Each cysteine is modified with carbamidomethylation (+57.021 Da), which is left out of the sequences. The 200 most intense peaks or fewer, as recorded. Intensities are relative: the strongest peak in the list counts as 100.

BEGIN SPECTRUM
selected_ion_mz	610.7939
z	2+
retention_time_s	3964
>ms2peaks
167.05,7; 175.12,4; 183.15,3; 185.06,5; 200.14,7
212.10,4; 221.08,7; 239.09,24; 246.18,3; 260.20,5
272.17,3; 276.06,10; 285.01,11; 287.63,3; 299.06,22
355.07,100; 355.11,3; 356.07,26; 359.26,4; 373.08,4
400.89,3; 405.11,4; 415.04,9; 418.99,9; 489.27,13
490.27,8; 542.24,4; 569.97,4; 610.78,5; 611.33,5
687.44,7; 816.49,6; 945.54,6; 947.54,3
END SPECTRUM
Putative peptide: CDEESLQVIK (0.90)
Modified residues: only the fixed ones | Elemental formula: C50H85N13O20S | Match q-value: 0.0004 | Source protein: Gamma-glutamyl phosphate reductase (proA, O67166) | Location: 288-297 | Taxon: Aquifex aeolicus
Matched peaks: y2 260.20; y3 359.26; y6 687.44; y7 816.49; y8 945.54; b2 276.06; b3 405.11

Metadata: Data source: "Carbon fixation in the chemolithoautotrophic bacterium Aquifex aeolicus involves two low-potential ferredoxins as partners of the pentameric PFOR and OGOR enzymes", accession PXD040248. The sample material stems from Aquifex aeolicus. The sample: strain: VF5; material: cells; medium: SME mineral medium with H2/CO2 and thiosulfate; time: late exponential phase; extract: soluble fraction. Digestion was done with trypsin. Precursors were fragmented using HCD; instrument: Q Exactive.